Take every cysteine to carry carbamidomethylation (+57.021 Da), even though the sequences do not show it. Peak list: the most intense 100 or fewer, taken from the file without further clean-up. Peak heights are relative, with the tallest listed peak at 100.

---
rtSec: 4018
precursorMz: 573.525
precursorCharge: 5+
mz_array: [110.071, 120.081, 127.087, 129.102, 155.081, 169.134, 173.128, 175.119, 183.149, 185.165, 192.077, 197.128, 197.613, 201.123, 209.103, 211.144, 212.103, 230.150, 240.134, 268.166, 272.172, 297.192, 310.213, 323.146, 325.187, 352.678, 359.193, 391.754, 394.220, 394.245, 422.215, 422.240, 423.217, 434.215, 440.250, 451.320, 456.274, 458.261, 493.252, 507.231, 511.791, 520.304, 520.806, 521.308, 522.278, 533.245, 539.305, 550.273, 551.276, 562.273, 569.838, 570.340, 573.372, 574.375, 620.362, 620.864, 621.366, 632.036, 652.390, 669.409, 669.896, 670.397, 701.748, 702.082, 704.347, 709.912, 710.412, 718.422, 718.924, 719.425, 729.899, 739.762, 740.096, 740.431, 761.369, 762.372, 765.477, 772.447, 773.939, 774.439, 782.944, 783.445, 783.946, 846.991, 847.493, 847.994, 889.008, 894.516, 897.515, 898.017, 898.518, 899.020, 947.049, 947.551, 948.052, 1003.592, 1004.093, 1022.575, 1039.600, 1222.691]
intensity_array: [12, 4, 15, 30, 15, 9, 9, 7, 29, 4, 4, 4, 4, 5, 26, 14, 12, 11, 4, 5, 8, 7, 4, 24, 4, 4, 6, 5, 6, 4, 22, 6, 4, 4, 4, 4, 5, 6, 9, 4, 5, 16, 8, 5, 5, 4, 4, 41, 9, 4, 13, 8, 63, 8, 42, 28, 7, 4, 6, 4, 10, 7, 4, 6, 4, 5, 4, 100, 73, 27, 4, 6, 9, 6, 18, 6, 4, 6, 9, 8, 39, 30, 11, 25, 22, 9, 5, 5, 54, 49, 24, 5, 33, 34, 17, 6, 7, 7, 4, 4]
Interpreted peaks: 110.071 (imm(H)); 127.087 (internal GP-CO); 155.081 (internal GP); 169.134 (internal PV-CO); 173.128 (internal VT-CO); 175.119 (y1); 183.149 (internal PI-CO); 197.128 (internal PV); 201.123 (internal VT); 209.103 (b2); 211.144 (internal PI); 212.103 (internal GPG); 230.150 (internal TK); 268.166 (internal GPI); 272.172 (y2); 310.213 (internal PIV); 323.146 (b3); 325.187 (internal VAGP); 352.678 (b8++); 359.193 (internal TKE); 391.754 (y6++); 394.220 (a4); 422.215 (b4); 422.240 (internal PGGPI); 423.217 (b4 iso1); 456.274 (y7++); 458.261 (internal VTKE); 493.252 (b5); 511.791 (y8-NH3++); 520.304 (y8++); 520.806 (y8++ iso1); 521.308 (internal PGGPIV); 522.278 (a6); 533.245 (b6-NH3); 539.305 (y4-NH3); 550.273 (b6); 551.276 (b6 iso1); 569.838 (y9++); 570.340 (y9++ iso1); 620.362 (y10++); 620.864 (y10++ iso1); 621.366 (y10++ iso2); 652.390 (y5-NH3); 669.409 (y5); 669.896 (y11++); 670.397 (y11++ iso1); 701.748 (y18+++); 702.082 (y18+++ iso1); 704.347 (b8); 709.912 (y12-NH3++); 710.412 (y12-NH3++ iso1); 718.422 (y12++); 718.924 (y12++ iso1); 719.425 (y12++ iso2); 739.762 (y20+++); 740.096 (y20+++ iso1); 740.431 (y20+++ iso2); 761.369 (b9); 762.372 (b9 iso1); 765.477 (y6-NH3); 773.939 (y13-H2O++); 774.439 (y13-H2O++ iso1); 782.944 (y13++); 783.445 (y13++ iso1); 783.946 (y13++ iso2); 846.991 (y14++); 847.493 (y14++ iso1); 847.994 (y14++ iso2); 889.008 (y15-NH3++); 894.516 (y7-NH3); 897.515 (y15++); 898.017 (y15++ iso1); 898.518 (y15++ iso2); 899.020 (y15++ iso3); 947.049 (y16++); 947.551 (y16++ iso1); 948.052 (y16++ iso2); 1003.592 (y17++); 1004.093 (y17++ iso1); 1022.575 (y8-NH3); 1039.600 (y8); 1222.691 (y10-NH3)
Top hit: AHNVAGPGGPIVTKEPVTVQEILQRPR
Conf.: 99%
Modifications: none
Molecular formula: C126H211N39O37
Explained intensity: 88%
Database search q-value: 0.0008
Protein match: Myosin-binding protein C, cardiac-type (Mybpc3, O70468)
Taxon: Mus musculus
Observed mass: 2862.589 Da

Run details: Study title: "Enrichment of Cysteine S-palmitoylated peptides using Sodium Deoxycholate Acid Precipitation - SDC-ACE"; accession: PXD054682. Species in the dataset: Acyrthosiphon pisum and Mus musculus. Carbonate membrane enrichment, NEM blocking of free cysteines, Lys-C/trypsin digestion, TMTpro labelling, SDC acid precipitation, DTT de-palmitoylation and iodoacetamide alkylation, high-pH RP fractionation into 20 fractions; nanoLC C18, Orbitrap Exploris 480, HCD. The sample: material: tissue membrane protein fraction (pooled TMT mix of six tissues); tmt channels: kidney, heart, brain, liver, brown adipose tissue, white adipose tissue (2 replicates each), tissue mixture; extract: SDC-ACE enriched de-palmitoylated peptides; method: TMTpro labelling, high pH RP fractionation, Orbitrap Exploris 480, HCD; fraction: high pH fraction 02. Protease used: trypsin. MS2 fragmentation method: HCD.